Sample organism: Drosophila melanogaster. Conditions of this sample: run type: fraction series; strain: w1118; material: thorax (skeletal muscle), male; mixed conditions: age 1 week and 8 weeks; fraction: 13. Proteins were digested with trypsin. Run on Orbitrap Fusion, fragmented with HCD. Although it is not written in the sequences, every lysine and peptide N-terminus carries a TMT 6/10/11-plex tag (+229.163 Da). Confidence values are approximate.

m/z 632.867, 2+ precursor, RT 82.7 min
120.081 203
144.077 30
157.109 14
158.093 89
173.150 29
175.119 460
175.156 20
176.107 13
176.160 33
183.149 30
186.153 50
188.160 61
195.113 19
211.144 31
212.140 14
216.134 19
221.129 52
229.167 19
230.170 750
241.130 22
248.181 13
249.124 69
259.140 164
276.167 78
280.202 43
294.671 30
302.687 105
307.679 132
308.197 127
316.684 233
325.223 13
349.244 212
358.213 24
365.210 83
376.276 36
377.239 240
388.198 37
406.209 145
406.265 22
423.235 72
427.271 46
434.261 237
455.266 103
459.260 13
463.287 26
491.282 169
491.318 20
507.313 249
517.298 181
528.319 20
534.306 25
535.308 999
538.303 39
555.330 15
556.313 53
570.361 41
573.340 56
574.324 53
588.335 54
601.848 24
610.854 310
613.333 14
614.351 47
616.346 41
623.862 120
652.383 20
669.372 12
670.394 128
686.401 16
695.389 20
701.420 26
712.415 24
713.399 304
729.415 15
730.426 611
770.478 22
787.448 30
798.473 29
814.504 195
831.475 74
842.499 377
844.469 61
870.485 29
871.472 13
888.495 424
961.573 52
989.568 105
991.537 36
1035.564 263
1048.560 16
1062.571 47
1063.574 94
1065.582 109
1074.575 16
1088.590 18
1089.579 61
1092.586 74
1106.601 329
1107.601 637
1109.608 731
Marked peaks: y1 (175.119); y2 (276.167); y3 (423.235); y6 (730.426); y7 (831.475); y8 (888.495); b1 (377.239); b2 (434.261); b3 (535.308); b5 (729.415); b6 (842.499); b7 (989.568); y1-18 (157.109); y1-17 (158.093); y2-17 (259.140); y3-17 (406.209); y5-17 (616.346); y6-18 (712.415); y6-17 (713.399); y8-18 (870.485); y8-17 (871.472); b3-18 (517.298); b4-18 (614.351); a1 (349.244); a2 (406.265); a3 (507.313); a5 (701.420); a6 (814.504); a7 (961.573); precursor-18^2 (623.862); internal-PI-28 (183.149); internal-PP (195.113); internal-PI (211.144); internal-FT-28 (221.129); internal-FT (249.124); internal-PPI (308.197); internal-PIF (358.213); internal-PPIF (455.266); internal-PIFT (459.260); internal-PPIFT (556.313); immonium F (120.081); cleaved tag (230.170)
Assignment: FGTPPIFTR
Reliability: almost certain
Close rivals: -
PTMs: only the fixed ones
Molecular formula: C58[13C]4H94N13[15N]O14
Intensity explained: 60%
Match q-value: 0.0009
Protein: Stretchin-Mlck, isoform U (Strn-Mlck, A0A0B4KG35)
Residues: 5396-5404
Organism: Drosophila melanogaster
Observed mass: 1263.719 Da
Residues whose order the peaks leave open: none